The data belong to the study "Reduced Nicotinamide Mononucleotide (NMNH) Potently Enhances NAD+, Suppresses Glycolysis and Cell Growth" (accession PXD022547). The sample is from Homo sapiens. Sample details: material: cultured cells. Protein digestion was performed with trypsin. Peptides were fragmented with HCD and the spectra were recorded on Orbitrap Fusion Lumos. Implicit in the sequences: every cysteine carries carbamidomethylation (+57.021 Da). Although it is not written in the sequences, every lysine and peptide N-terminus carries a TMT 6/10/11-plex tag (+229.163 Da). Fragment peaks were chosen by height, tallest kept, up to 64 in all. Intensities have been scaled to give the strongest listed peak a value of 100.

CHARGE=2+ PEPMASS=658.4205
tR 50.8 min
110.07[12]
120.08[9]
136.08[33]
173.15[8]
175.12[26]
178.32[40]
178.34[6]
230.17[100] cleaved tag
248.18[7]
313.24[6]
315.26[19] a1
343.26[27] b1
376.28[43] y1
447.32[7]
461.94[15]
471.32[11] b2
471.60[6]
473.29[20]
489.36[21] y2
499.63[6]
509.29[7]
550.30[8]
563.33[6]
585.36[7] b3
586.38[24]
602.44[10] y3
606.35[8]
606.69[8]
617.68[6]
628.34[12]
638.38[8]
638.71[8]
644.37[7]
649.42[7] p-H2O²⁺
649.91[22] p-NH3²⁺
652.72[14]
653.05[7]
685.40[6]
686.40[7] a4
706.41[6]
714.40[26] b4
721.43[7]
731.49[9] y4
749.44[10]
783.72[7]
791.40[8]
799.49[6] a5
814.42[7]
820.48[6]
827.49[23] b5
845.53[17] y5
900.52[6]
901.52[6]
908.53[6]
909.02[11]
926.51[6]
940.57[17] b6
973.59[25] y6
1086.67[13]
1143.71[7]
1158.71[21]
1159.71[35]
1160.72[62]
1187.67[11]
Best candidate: LQNEILK (confidence 0.99)
PTMs: only the fixed ones
Elemental formula: C54[13C]8H108N12[15N]2O16
Calculated monoisotopic mass: 1314.8277 Da
Precursor error: -0.9 ppm
Explained intensity: 41%
Bonds covered: 6 of 6
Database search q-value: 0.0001
Protein match: Cytoskeleton-associated protein 4 (CKAP4, Q07065)
Protein positions: 207-213
Order taken from the database: none